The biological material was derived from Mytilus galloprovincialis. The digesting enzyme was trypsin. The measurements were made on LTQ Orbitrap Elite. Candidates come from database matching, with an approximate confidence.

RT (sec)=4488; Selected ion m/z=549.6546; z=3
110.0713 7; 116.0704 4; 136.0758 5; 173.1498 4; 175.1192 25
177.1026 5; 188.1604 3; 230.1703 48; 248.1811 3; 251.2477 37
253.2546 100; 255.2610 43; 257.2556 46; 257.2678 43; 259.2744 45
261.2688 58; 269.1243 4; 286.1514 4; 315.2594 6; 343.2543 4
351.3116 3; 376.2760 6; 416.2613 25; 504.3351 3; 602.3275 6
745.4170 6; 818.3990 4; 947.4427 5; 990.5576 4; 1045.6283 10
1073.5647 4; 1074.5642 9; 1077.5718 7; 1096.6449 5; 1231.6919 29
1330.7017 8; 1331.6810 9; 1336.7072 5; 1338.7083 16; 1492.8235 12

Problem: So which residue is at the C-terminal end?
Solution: The residue is arginine (R).

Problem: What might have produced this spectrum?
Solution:
1) [TMT6plex]-LK[TMT6plex]ESEADLQR (very high)

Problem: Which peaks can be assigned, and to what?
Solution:
mz,ion
175.12,y1
230.17,cleaved tag
286.15,y2-NH3
315.26,a1
343.25,b1
416.26,y3
602.33,y5
818.40,y7
947.44,y8
1045.63,b5
1231.69,b7

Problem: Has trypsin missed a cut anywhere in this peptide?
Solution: 1, C-terminal to K2.

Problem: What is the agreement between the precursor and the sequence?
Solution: The calculated value is m/z 549.6541, and the resulting error is +0.9 ppm.

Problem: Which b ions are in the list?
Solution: b1, b5 and b7.